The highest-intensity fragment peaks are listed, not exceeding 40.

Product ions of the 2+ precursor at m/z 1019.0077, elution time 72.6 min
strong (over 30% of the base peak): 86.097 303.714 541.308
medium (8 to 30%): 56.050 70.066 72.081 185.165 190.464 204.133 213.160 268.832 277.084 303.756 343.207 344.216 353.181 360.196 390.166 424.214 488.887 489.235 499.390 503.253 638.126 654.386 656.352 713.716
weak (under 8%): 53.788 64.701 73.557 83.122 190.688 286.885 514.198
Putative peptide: VIM(+15.99)ELMDAVDSYIPTPAR
Chance of being right: 85%
Calculated monoisotopic mass: 2035.9959 Da; Mass error: +2.5 ppm; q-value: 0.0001; Observed mass: 2036.001 Da
Fragment ions: {"70.066": "immonium P", "72.081": "immonium V", "86.097": "immonium L/I", "185.165": "a2", "213.160": "b2", "277.084": "internal M(+15.99)E", "343.207": "y3", "360.196": "b3", "390.166": "internal IM(+15.99)E", "489.235": "b4", "503.253": "internal IM(+15.99)EL", "541.308": "y5", "654.386": "y6"}

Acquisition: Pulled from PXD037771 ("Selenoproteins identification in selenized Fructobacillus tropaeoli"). Species sampled: Fructobacillus tropaeoli. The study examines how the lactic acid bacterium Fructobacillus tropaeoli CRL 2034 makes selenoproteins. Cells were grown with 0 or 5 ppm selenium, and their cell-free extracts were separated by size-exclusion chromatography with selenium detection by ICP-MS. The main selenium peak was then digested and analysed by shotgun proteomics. Recorded for this sample: strain: CRL 2034; material: cell-free extract; medium: MRSf; time: 24 h growth; extract: size-exclusion chromatography selenium peak fraction, trypsin digest. The proteins underwent trypsin digestion. Mass spectrometer Q Exactive HF, fragmentation HCD.